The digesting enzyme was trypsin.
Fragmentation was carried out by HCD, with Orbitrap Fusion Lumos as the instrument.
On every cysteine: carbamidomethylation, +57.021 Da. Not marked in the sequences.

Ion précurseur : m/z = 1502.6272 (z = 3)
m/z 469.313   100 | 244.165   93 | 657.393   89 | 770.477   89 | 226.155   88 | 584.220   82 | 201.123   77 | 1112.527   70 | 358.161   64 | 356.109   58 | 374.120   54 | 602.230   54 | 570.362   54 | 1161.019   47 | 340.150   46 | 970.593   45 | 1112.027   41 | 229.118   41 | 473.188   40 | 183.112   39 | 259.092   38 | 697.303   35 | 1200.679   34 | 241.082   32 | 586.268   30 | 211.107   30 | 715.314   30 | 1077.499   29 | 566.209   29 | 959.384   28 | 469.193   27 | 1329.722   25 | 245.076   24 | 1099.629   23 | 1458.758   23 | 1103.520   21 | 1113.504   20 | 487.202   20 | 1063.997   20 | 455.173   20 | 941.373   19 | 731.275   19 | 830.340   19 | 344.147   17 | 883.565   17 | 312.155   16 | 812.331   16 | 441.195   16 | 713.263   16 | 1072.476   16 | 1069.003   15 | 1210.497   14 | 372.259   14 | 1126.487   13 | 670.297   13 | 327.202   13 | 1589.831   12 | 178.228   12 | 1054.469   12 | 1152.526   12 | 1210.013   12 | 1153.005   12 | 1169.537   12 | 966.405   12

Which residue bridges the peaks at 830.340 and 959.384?
The difference is 129.044, which corresponds to glutamate (E), residue mass 129.043.

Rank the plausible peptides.
EVEEDLDELYDSLEMYNPS[Phospho]DS[Phospho]GPEMEETESILSTPKPK
Reliability: strong, 95%
Alternative assignments: -

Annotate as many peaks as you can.
244.165 (y2) | 372.259 (y3) | 469.313 (y4) | 570.362 (y5) | 657.393 (y6) | 770.477 (y7) | 883.565 (y8) | 970.593 (y9) | 1099.629 (y10) | 1200.679 (y11) | 1329.722 (y12) | 1458.758 (y13) | 1210.013 (y21^2) | 229.118 (b2) | 358.161 (b3) | 487.202 (b4) | 602.230 (b5) | 715.314 (b6) | 830.340 (b7) | 959.384 (b8) | 1072.476 (b9) | 226.155 (y2-18) | 1161.019 (y21-98^2) | 211.107 (b2-18) | 340.150 (b3-18) | 469.193 (b4-18) | 584.220 (b5-18) | 697.303 (b6-18) | 812.331 (b7-18) | 941.373 (b8-18) | 201.123 (a2) | 241.082 (int(EE-18)) | 245.076 (int(ED)) | 259.092 (int(EE)) | 327.202 (int(TPK)) | 344.147 (int(DLD)) | 356.109 (int(EED-18)) | 374.120 (int(EED)) | 473.188 (int(VEED))

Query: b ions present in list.
b2, b3, b4, b5, b6, b7, b8 and b9.

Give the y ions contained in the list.
y2, y3, y4, y5, y6, y7, y8, y9, y10, y11, y12, y13 and y21.

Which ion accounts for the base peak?
The peak at m/z 469.313 belongs to y4, i.e. the last 4 residues (PKPK), charge 1+.

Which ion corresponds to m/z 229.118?
At m/z 229.118: b2, corresponding to the first 2 residues (EV), charge 1+.